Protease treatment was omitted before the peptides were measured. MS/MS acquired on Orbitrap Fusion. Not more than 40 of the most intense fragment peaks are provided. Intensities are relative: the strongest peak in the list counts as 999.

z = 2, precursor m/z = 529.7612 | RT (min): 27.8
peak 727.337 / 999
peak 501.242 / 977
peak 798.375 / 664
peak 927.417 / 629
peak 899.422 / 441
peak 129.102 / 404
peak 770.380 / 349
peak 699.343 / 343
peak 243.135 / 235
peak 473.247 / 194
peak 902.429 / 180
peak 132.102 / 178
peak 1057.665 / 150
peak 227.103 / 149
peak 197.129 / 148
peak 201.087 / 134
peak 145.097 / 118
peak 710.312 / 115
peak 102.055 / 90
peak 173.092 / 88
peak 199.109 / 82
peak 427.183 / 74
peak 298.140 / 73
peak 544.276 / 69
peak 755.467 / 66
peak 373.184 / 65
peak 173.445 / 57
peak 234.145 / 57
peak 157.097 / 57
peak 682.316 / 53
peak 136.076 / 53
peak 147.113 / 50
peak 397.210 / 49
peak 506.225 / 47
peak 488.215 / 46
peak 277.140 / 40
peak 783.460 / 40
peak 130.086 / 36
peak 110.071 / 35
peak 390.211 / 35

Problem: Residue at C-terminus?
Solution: Leucine or isoleucine, L/I.

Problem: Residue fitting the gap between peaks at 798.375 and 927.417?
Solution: Subtraction gives 129.042, which matches the residue mass of glutamate (E) (129.043).

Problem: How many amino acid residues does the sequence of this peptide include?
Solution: 9 residues in total.

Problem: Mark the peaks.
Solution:
- 132.102: y1
- 373.184: b3
- 501.242: b4
- 727.337: b6
- 798.375: b7
- 927.417: b8
- 243.135: y2-H2O
- 710.312: b6-NH3
- 473.247: a4
- 699.343: a6
- 770.380: a7
- 899.422: a8
- 173.092: int EA-CO
- 199.109: int PE-CO
- 201.087: int EA
- 227.103: int PE
- 298.140: int PEA
- 427.183: int PEAE
- 102.055: Imm-E

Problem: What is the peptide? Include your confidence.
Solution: RESQPEAEI
Confidence in the match: firm, 99%
Not ruled out: none found

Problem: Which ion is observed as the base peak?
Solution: m/z 727.337, ion b6, the first 6 residues (RESQPE), charge 1+.

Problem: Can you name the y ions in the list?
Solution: y1.

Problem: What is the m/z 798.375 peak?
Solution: At m/z 798.375 the ion is b7, which denotes the first 7 residues (RESQPEA), charge 1+.